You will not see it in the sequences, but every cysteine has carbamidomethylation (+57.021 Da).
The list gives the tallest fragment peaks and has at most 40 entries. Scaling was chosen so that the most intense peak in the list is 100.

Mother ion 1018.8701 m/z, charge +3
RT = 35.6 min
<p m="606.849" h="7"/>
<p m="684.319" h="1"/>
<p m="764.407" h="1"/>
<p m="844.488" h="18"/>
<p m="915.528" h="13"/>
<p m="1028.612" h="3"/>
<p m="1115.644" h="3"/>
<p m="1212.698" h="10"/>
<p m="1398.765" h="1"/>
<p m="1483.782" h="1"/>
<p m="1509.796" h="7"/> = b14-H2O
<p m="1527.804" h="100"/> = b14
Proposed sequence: IFTMFTILSMASLALPGMSGFIAEFIVF
Posterior probability: 35%
Precursor neutral mass: 3053.588 Da

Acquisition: The sample was prepared from Arabidopsis thaliana. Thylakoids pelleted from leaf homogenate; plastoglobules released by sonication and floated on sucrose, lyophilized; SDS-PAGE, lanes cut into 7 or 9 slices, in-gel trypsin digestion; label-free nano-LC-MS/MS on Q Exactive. Experimental condition: strain: Col-0; time: 2.5 weeks growth; medium: soil, 16 hour photoperiod. Protease used: trypsin. For these measurements the instrument was Q Exactive.